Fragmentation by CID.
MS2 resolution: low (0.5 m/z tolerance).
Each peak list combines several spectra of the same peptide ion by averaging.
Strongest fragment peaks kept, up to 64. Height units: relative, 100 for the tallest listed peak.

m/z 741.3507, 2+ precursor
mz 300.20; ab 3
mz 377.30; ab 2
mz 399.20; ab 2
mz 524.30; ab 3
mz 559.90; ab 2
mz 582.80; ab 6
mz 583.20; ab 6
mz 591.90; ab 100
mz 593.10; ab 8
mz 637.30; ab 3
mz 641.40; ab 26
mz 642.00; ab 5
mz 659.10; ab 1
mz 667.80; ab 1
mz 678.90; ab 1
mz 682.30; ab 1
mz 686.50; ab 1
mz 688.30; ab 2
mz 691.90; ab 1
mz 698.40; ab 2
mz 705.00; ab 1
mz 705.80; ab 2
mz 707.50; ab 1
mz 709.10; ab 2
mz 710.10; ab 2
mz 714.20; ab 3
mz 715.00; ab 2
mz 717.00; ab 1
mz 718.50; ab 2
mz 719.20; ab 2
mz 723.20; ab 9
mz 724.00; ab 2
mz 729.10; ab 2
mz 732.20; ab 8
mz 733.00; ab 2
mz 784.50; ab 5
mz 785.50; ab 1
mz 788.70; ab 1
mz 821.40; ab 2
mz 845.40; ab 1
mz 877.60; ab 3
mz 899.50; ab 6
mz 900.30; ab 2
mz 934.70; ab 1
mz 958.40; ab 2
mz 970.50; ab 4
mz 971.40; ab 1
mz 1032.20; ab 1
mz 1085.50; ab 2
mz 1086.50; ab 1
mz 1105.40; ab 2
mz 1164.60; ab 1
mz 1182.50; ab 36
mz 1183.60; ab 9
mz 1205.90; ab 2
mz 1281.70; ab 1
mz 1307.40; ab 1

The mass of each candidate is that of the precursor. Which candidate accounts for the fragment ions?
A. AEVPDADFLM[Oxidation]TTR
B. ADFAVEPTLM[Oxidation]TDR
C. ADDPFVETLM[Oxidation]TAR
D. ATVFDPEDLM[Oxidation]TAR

A, that is, AEVPDADFLM[Oxidation]TTR.

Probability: 0.99
Ions assigned: 524.30 (y4+) | 637.30 (y5+) | 784.50 (y6+) | 899.50 (y7+) | 970.50 (y8+) | 1085.50 (y9+) | 1182.50 (y10+) | 591.90 (y10++) | 641.40 (y11++) | 300.20 (b3+) | 583.20 (b6+) | 958.40 (b9+) | 582.80 (y10-H2O++) | 785.50 (y6+ isotope) | 971.40 (y8+ isotope) | 1086.50 (y9+ isotope) | 1183.60 (y10+ isotope)